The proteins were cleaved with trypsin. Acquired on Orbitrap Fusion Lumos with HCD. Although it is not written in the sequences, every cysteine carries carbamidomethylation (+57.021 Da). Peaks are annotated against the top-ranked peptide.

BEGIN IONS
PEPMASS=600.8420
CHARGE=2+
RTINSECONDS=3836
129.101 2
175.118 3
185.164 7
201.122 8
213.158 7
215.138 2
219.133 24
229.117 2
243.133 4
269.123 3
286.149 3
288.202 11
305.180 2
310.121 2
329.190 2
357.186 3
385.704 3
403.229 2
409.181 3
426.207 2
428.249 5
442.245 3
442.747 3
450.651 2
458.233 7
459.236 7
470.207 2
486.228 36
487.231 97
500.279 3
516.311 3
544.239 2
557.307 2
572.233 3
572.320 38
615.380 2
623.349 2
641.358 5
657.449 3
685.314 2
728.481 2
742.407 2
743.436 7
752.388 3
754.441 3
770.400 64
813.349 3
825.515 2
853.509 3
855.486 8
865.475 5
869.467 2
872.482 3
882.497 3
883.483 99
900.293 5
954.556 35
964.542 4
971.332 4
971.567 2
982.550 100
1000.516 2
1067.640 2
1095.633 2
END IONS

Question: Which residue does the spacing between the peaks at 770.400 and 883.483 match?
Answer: A gap of 113.083 fits leucine or isoleucine (L/I), residue mass 113.084.

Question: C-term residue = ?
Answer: Serine, written S.

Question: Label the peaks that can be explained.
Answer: int IV-CO at 185.164 | y2-H2O at 201.122 | int IV at 213.158 | a2 at 215.138 | y2 at 219.133 | b2 at 243.133 | int RE at 286.149 | b6²⁺ at 385.704 | b7²⁺ at 442.245 | b5-H2O at 623.349 | b5 at 641.358 | a6 at 742.407 | b6-H2O at 752.388 | b6 at 770.400 | a7 at 855.486 | b7-H2O at 865.475 | b7 at 883.483 | a8 at 954.556 | b8-H2O at 964.542 | b8 at 982.550 | a9 at 1067.640 | b9 at 1095.633

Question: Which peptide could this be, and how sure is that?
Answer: ELRELEIVLS
Estimated probability: 99%

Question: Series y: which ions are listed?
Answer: y2.

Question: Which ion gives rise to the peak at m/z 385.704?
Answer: m/z 385.704 is identified as b6²⁺, representing the first 6 residues (ELRELE), charge 2+.